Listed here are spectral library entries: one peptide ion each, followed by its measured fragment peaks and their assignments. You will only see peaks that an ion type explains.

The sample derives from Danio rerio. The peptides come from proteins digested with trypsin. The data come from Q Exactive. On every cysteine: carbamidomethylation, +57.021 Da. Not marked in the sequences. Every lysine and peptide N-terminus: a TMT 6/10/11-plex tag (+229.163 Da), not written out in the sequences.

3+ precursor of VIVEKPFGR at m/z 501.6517
(230.170) 100 (tag ion)
(175.119) 26 (y(1))
(329.239) 24 (b(1))
(514.350) 20 (b(5)²⁺)
(442.323) 18 (b(2))
(301.244) 18 (a(1))
(670.432) 15 (b(4))
(476.263) 15 (y(4))
(120.081) 15 (imm. F)
(158.092) 13 (y(1)-NH3)
(541.392) 5 (b(3))
(1061.633) 5 (y(7))
(112.087) 5 (imm. R-NH3)
(459.234) 5 (y(4)-NH3)
Estimated probability: 99%